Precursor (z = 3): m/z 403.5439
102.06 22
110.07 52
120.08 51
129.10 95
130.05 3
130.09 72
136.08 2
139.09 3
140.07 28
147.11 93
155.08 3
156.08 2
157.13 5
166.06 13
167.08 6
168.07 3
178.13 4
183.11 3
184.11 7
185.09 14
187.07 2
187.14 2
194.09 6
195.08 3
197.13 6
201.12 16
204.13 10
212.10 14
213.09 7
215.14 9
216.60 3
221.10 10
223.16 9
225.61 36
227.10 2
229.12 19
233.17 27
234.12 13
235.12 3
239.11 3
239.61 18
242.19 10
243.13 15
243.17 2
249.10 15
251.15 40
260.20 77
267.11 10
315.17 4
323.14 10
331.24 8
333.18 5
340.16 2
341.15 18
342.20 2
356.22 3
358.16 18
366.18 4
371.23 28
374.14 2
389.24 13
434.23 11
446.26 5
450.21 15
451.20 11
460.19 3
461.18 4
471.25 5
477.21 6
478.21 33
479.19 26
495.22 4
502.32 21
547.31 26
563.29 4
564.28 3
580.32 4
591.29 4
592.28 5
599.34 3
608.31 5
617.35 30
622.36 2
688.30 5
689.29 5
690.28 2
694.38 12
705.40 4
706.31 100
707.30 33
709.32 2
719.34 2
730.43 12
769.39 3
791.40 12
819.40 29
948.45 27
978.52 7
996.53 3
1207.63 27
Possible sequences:
  (-17.03)-QTEHLDLELK (0.99)
PTMs: cyclisation to pyroglutamate on the N-terminus
Molecular formula: C53H85N13O19
Explained intensity: 45%
Cleavages seen: 7 of 9
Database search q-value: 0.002
Protein match: Phosphoglucomutase (pgcA, P18159)
Position in protein: 12-21
Neutral mass: 1207.610 Da
Residues the ladder does not order: Q1-T2, E3-H4
Ions assigned: 147.11 = y1, 260.20 = y2, 389.24 = y3, 502.32 = y4, 617.35 = y5, 730.43 = y6, 996.53 = y8, 213.09 = b2, 479.19 = b4, 592.28 = b5, 707.30 = b6, 129.10 = y1-H2O, 130.09 = y1-NH3, 242.19 = y2-H2O, 243.17 = y2-NH3, 371.23 = y3-H2O, 599.34 = y5-H2O, 978.52 = y8-H2O, 195.08 = b2-H2O, 461.18 = b4-H2O, 689.29 = b6-H2O, 185.09 = a2, 564.28 = a5, 342.20 = internal LDL, 356.22 = internal LEL, 358.16 = internal DLE, 366.18 = internal HLD, 471.25 = internal LDLE, 495.22 = internal EHLD, 102.06 = imm(E), 110.07 = imm(H)

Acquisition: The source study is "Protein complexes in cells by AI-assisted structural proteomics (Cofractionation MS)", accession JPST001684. Sample origin: Bacillus subtilis subsp. subtilis str. 168. The sample: strain: 168. The protein sample was treated with trypsin for digestion. Data acquired on Q Exactive.